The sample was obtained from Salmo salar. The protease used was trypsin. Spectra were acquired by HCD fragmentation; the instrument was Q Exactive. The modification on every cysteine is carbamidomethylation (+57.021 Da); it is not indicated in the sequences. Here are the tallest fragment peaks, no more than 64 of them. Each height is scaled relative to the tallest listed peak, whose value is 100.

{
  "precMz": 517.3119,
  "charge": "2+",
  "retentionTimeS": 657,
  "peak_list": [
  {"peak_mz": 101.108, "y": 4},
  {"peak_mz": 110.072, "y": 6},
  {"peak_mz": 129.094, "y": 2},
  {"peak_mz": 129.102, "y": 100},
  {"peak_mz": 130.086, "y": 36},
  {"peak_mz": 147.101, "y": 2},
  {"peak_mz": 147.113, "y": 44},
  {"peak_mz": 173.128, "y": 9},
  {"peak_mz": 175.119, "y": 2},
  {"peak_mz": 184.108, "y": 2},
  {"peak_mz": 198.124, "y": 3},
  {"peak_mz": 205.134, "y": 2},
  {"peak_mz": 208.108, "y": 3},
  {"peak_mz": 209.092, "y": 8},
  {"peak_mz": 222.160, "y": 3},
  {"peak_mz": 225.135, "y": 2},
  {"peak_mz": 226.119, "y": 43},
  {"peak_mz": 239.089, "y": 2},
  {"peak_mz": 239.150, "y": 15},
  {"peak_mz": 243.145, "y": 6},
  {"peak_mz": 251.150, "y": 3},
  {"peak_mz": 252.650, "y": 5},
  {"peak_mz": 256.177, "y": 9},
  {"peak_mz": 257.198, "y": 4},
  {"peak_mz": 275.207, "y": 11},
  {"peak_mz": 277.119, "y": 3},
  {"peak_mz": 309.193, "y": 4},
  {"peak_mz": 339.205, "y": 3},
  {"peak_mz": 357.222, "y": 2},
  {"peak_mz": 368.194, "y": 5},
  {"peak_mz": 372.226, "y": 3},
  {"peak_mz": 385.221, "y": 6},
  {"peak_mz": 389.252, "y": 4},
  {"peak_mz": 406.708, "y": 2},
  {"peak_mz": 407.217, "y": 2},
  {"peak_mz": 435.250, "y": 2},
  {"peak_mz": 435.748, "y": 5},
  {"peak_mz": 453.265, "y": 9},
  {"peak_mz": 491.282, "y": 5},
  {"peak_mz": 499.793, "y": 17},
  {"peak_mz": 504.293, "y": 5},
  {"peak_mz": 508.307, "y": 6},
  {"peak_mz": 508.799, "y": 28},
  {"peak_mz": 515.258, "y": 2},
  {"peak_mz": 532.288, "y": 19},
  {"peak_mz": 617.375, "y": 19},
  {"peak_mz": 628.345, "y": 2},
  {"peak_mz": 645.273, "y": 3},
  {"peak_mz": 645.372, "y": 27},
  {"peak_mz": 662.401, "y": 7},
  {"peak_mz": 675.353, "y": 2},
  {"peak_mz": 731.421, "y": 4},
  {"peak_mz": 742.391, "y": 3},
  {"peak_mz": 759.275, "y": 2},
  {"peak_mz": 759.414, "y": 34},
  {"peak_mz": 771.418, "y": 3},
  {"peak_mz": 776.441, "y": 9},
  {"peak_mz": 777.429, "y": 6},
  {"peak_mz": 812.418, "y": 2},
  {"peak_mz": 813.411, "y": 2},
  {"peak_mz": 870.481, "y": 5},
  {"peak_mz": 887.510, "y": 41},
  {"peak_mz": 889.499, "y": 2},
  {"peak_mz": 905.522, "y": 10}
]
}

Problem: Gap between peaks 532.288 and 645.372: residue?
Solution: For a gap of 113.084, the match is leucine or isoleucine (L/I), with residue mass 113.084.

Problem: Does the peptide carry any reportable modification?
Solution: No modifications to list.

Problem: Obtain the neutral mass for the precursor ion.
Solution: Take the m/z, subtract 1.00728, multiply what remains by 2, and you get 1032.609 Da.

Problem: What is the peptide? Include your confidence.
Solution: {"VREFLNKK": "confident"}

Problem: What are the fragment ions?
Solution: 101.108: imm K; 129.102: y1-18; 130.086: y1-17; 147.113: y1; 239.150: b2-17; 243.145: int NK; 256.177: b2; 257.198: y2-18; 275.207: y2; 277.119: int EF; 357.222: a3; 368.194: b3-17; 372.226: y3-17; 385.221: b3; 389.252: y3; 435.250: b7-18(2+); 435.748: b7-17(2+); 504.293: a4; 508.307: parent-18(2+); 508.799: parent-17(2+); 515.258: b4-17; 532.288: b4; 617.375: a5; 628.345: b5-17; 645.372: b5; 731.421: a6; 742.391: b6-17; 759.414: b6; 870.481: b7-17; 887.510: b7

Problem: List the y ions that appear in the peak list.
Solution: y1, y2 and y3.

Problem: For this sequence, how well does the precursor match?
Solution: Calc. m/z 517.3113, error +1.2 ppm.